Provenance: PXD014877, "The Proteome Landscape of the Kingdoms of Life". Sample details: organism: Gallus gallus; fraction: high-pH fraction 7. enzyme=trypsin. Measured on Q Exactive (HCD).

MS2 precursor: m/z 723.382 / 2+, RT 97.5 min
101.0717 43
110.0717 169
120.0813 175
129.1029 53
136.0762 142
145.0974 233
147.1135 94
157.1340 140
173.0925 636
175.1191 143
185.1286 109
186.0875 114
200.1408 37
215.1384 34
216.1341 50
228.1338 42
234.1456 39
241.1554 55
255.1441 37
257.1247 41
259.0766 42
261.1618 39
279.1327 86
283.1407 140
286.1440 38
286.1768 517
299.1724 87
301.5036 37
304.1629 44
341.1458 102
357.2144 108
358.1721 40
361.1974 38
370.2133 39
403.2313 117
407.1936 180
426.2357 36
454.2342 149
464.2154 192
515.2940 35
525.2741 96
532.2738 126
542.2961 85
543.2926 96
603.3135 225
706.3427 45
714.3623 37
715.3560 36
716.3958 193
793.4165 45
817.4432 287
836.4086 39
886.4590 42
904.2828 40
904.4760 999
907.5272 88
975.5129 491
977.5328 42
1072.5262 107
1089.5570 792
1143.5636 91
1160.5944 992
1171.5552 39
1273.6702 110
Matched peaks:
- y1 +R, 175.1191
- y2 +E, 304.1629
- y3 +V, 403.2313
- y4 +E, 532.2738
- y5 +A, 603.3135
- y6 +L, 716.3958
- y7 +T, 817.4432
- y8 +S, 904.4760
- y9 +A, 975.5129
- y10 +N, 1089.5570
- y11 +A, 1160.5944
- y12 +I, 1273.6702
- b2 +TA, 173.0925
- b3 +I, 286.1768
- b4 +A, 357.2144
- b6 +NA, 542.2961
- y8-H2O, 886.4590
- y10-NH3, 1072.5262
- y11-NH3, 1143.5636
- b5-NH3, 454.2342
- a2, 145.0974
- internal AI-CO, 157.1340
- internal AI, 185.1286
- internal AN, 186.0875
- internal TL, 215.1384
- internal ANA, 257.1247
- internal IAN, 299.1724
Suggested sequence: TAIANASTLAEVER 0.99
Chemical formula: C60H104N18O23 | Calculated mass: 1444.7522 Da | Cleavages seen: 12 of 13 | Order taken from the database: T1-A2